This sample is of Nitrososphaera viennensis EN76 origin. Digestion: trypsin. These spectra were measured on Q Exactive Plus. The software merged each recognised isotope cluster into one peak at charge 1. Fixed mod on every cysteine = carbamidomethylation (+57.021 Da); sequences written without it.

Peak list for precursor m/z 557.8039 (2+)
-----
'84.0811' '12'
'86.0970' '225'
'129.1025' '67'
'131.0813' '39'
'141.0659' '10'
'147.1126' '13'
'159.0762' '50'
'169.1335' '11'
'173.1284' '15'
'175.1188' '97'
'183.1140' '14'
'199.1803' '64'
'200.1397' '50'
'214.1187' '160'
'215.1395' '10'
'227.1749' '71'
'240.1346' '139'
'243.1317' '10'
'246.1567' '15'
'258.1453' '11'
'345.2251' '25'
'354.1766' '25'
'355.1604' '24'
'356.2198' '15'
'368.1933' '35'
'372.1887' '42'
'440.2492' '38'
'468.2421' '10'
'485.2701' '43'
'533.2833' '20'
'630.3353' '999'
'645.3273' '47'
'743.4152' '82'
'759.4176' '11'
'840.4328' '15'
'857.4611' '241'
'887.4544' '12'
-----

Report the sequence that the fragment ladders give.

Precursor (2+) at m/z 557.8039: neutral mass 1113.593 Da.

y series from the C-terminal end, starting value H2O + H+ (19.018):
y1 175.1188: +156.1010 = R
y2 246.1567: +71.0379 = A
y4 533.2833: +287.1266 = perhaps M + R, or T + W (order unknown)
y5 630.3353: +97.0520 = P
y6 743.4152: +113.0799 = L/I
y7 857.4611: +114.0459 = N
Taking the last y ion from MH+ leaves 257.14 = perhaps E + K, or R + T (order unknown)

b ladder, read from the N-terminal end, beginning with a proton (1.007):
b2 159.0762: +158.0689 = perhaps A + S, or G + T (order unknown)
b3 258.1453: +99.0691 = V
b4 372.1887: +114.0434 = N
b5 485.2701: +113.0814 = L/I

Reading, N- to C-terminus: (158.0689 Da)VNLP(287.1266 Da)AR (unresolved stretches are given as masses). Read L as L or I.

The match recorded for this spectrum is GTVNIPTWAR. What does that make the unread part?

158.0689: GT, 158.069 by calculation
287.1266: TW, 287.127 by calculation
The whole peptide comes to 1113.593 Da, against 1113.593 measured.

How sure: 99%
Ion assignments: [(175.1188, "y1"), (246.1567, "y2"), (533.2833, "y4"), (630.3353, "y5"), (743.4152, "y6"), (857.4611, "y7"), (159.0762, "b2"), (258.1453, "b3"), (372.1887, "b4"), (485.2701, "b5"), (840.4328, "y7-NH3"), (141.0659, "b2-H2O"), (240.1346, "b3-H2O"), (354.1766, "b4-H2O"), (355.1604, "b4-NH3"), (468.2421, "b5-NH3"), (131.0813, "a2"), (214.1187, "int VN"), (86.0970, "imm. L/I")]